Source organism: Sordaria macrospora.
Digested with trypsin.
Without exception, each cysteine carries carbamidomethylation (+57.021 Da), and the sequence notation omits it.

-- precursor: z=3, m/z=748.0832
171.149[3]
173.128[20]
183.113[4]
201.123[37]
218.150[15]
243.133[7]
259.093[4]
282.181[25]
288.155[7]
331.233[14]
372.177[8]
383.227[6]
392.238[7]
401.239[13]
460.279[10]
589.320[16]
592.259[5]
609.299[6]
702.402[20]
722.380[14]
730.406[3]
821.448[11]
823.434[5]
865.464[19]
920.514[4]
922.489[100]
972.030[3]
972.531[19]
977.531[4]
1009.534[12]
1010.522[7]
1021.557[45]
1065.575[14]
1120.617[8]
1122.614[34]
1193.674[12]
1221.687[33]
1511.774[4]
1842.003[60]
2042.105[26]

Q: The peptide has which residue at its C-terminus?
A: Lysine, written K.

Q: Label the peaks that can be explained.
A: 922.49 (y8), 1842.00 (y16), 1021.56 (y9), 201.12 (b2), 1122.61 (b10), 1221.69 (b11), 2042.11 (y18), 282.18 (b3-18), 702.40 (y6), 173.13 (a2), 865.46 (y7), 589.32 (y5), 218.15 (y2), 722.38 (internal-PPREEL), 331.23 (y3), 401.24 (b4), 1009.53 (b9), 460.28 (y4), 372.18 (internal-EEL), 1120.62 (y10), 288.16 (internal-SVT), 243.13 (internal-EL), 383.23 (b4-18), 609.30 (internal-PPREE), 183.11 (b2-18), 259.09 (internal-EE), 972.03 (y17^2+)

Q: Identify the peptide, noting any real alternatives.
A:
  LSVTPPREELVVGYLEEIAK (0.99)

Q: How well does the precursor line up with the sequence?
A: Calculated m/z: 748.0825; error: +0.9 ppm.

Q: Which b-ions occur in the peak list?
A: b2, b4, b9, b10 and b11.

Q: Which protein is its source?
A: DUF292-domain-containing protein (SMACR_01828, A0A8S9A2Z4), residues 150 to 169.